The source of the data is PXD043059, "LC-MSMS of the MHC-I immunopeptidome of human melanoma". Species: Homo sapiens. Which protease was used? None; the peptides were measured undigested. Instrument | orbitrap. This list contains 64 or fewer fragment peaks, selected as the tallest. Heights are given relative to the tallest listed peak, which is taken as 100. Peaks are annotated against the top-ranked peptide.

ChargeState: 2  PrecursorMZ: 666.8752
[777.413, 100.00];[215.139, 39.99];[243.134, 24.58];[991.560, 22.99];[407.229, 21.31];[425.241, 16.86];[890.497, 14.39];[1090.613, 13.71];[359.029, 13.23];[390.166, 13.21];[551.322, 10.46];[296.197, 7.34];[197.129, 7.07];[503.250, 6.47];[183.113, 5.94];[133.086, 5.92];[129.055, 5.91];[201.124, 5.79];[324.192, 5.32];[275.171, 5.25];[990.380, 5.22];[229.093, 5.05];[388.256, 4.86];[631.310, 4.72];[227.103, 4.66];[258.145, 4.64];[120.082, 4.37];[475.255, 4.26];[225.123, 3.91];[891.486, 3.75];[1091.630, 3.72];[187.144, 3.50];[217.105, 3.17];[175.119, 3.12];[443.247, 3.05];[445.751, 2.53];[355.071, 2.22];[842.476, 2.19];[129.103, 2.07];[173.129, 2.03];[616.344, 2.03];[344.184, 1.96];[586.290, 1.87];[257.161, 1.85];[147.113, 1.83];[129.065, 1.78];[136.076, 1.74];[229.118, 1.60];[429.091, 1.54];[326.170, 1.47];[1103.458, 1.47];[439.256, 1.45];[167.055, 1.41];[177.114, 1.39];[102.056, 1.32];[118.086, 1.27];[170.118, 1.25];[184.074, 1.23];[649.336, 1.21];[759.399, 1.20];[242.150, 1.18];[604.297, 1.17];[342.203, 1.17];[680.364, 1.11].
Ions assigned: 147.113 [y1 +K], 275.171 [y2 +Q], 388.256 [y3 +I], 551.322 [y4 +Y], 680.364 [y5 +E], 777.413 [y6 +P], 890.497 [y7 +L], 445.751 [y7++], 1090.613 [y9 +VT], 243.134 [b2 +EI], 342.203 [b3 +V], 443.247 [b4 +T], 129.103 [y1-H2O], 257.161 [y2-H2O], 258.145 [y2-NH3], 759.399 [y6-H2O], 225.123 [b2-H2O], 324.192 [b3-H2O], 425.241 [b4-H2O], 102.056 [a1], 215.139 [a2], 173.129 [internal VT-CO], 183.113 [internal VT-H2O], 201.124 [internal VT], 227.103 [internal PE], 242.150 [internal IQ], 390.166 [internal PEY], 503.250 [internal LPEY], 631.310 [internal PEYIQ], 136.076 [immonium Y]
Assignment: EIVTLPEYIQK
P(correct): 99%
Chemical formula: C62H101N13O19; Theoretical neutral mass: 1331.7337 Da; Bonds covered: 9 of 10; From protein: Sodium/mannose cotransporter SLC5A10 (SLC5A10, A0PJK1); Residues: 116-126; Species: Homo sapiens; Observed mass: 1331.736 Da